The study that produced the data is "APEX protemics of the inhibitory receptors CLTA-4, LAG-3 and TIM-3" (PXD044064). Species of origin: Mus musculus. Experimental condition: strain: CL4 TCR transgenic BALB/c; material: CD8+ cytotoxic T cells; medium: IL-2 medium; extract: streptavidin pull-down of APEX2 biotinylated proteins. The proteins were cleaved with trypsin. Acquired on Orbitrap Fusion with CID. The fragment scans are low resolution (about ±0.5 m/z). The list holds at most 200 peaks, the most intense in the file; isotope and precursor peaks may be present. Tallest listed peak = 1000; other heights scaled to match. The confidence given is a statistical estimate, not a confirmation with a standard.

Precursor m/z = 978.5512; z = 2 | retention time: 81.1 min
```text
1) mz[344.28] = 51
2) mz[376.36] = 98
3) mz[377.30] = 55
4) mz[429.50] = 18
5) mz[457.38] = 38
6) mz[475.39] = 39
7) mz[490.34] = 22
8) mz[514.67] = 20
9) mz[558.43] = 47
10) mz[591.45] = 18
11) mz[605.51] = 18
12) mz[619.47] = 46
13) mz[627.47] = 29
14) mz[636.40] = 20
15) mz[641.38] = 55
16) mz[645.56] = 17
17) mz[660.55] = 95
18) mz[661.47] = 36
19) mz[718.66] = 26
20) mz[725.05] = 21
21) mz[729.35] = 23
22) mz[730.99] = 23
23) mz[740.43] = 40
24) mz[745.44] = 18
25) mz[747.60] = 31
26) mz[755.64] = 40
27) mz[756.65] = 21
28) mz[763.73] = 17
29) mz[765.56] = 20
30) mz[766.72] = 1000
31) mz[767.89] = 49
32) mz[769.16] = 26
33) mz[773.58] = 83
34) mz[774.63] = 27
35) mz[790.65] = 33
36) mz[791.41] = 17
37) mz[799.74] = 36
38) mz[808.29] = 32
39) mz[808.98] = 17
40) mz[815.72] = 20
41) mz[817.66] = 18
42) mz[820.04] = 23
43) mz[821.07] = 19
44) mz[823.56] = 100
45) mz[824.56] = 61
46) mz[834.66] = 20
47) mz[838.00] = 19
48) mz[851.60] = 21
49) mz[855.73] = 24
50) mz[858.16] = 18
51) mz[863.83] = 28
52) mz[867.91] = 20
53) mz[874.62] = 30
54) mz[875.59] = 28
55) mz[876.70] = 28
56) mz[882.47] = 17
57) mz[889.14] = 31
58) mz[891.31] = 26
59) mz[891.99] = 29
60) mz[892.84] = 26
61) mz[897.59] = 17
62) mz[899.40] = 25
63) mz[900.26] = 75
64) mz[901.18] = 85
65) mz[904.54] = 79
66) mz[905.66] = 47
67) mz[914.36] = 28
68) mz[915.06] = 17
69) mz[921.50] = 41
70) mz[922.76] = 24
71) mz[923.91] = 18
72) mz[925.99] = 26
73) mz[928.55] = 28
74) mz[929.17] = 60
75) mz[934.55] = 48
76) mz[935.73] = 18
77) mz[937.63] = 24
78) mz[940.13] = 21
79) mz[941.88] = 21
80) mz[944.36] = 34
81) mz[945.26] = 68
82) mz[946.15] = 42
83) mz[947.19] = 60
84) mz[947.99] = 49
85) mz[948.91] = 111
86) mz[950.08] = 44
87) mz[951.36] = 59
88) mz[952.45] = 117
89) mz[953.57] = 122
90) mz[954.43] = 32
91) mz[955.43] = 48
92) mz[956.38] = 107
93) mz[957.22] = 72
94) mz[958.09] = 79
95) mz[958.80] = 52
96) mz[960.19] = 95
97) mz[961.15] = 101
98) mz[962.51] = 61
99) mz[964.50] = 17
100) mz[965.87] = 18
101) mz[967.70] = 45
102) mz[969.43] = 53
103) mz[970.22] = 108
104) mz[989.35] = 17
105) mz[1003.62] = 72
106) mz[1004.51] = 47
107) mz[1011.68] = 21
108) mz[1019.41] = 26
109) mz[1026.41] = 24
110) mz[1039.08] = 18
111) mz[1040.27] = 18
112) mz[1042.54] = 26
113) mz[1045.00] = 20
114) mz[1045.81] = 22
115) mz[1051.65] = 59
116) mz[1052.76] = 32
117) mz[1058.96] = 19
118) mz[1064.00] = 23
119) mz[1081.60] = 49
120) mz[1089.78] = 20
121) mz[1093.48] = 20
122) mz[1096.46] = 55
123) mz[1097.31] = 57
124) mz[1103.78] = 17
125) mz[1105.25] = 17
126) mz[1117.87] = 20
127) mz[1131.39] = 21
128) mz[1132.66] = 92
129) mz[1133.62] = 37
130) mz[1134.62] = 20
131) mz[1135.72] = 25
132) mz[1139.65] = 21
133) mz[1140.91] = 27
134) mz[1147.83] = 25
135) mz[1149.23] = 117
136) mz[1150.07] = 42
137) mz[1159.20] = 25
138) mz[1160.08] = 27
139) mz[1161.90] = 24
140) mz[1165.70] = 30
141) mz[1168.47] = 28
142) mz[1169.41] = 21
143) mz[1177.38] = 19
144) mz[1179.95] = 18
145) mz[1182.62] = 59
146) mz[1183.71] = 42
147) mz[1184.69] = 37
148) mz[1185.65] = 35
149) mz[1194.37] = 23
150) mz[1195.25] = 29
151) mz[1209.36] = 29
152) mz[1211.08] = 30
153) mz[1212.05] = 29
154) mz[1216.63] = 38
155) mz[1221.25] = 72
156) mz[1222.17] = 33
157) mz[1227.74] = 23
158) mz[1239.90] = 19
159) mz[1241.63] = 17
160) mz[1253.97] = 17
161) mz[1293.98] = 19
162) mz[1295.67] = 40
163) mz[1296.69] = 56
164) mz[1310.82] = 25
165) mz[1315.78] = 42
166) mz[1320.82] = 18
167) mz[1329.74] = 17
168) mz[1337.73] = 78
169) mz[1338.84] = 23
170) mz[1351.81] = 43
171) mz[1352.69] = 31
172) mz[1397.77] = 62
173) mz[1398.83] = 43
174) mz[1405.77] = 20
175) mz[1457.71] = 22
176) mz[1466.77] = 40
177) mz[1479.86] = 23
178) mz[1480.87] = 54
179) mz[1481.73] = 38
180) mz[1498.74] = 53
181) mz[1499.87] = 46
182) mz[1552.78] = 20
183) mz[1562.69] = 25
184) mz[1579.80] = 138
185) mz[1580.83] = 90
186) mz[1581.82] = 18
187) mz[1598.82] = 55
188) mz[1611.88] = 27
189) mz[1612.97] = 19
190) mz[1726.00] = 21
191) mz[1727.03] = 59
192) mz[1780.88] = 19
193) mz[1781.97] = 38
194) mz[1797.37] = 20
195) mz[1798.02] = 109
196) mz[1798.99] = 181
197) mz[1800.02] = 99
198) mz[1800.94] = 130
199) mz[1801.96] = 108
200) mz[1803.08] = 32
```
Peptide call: (tmt)-M(ox)LREYQ(deam)DLVSVK(tmt) [35%] or other [65%]
Marked peaks:
mz,ion
376.36,y1
475.39,y2
1466.77,y10
1579.80,y11
490.34,b2
1182.62,b7
1295.67,b8
457.38,y2-H2O
921.50,b5-NH3
1183.71,b7 13C